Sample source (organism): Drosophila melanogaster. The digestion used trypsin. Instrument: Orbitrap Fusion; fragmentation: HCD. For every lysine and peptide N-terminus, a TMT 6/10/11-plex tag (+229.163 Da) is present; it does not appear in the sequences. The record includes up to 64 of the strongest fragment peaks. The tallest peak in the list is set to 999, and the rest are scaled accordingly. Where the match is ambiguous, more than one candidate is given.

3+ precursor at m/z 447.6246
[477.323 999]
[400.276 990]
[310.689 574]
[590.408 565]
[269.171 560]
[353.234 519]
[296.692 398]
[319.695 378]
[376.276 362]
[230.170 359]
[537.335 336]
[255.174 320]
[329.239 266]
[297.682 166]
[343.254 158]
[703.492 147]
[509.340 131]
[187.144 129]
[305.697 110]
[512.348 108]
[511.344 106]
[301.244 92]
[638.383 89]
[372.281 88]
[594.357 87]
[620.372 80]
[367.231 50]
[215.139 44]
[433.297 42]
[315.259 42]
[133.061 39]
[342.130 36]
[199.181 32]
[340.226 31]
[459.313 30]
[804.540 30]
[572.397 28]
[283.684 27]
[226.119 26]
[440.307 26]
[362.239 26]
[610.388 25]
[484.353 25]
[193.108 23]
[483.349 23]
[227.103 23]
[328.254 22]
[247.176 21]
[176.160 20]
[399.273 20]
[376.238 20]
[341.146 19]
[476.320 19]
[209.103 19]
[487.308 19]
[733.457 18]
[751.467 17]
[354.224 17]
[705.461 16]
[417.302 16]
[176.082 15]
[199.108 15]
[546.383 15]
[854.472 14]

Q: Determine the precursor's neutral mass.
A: 1339.852 Da [(m/z − 1.00728) × 3].

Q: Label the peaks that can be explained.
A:
376.276 y1
477.323 y2
590.408 y3
703.492 y4
804.540 y5
329.239 b1
400.276 b2
537.335 b3
269.171 b3++
638.383 b4
319.695 b4++
751.467 b5
376.238 b5++
459.313 y2-H2O
572.397 y3-H2O
620.372 b4-H2O
310.689 b4-H2O++
733.457 b5-H2O
367.231 b5-H2O++
301.244 a1
372.281 a2
509.340 a3
610.388 a4
187.144 internal-TL-CO
209.103 internal-AH
215.139 internal-TL
230.170 tag ion

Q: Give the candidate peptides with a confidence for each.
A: VAHTLITK [90%]